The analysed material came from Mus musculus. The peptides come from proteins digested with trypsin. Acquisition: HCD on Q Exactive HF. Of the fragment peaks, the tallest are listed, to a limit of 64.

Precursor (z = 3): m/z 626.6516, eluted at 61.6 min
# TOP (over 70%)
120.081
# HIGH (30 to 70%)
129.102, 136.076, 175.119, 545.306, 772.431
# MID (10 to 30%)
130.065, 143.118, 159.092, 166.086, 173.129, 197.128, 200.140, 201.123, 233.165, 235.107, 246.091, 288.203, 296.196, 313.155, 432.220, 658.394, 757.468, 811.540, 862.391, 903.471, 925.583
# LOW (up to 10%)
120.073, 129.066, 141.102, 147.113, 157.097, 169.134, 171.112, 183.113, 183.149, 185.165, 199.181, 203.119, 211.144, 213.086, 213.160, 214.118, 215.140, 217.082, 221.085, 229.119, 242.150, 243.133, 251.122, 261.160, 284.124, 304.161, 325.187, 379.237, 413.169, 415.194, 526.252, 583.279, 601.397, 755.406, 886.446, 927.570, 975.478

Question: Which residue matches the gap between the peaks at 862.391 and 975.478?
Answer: The match is leucine or isoleucine (L/I): gap 113.087, residue mass 113.084.

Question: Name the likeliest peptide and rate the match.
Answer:
1. DFKVDQEIMNIIQER (near certain, 99%)

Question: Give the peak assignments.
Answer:
  120.081 F immonium
  175.119 y(1)
  235.107 a(2)
  304.161 y(2)
  415.194 y(3)-NH3
  432.220 y(3)
  545.306 y(4)
  658.394 y(5)
  755.406 y(6)-NH3
  772.431 y(6)
  862.391 b(7)
  886.446 y(7)-NH3
  903.471 y(7)
  975.478 b(8)

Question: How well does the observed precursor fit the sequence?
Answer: Calc. m/z 626.6524, error -1.2 ppm.

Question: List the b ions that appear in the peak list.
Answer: b7 and b8.

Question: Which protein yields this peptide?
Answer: NADH dehydrogenase [ubiquinone] 1 beta subcomplex subunit 10 (Ndufb10, Q9DCS9), residues 95 to 109.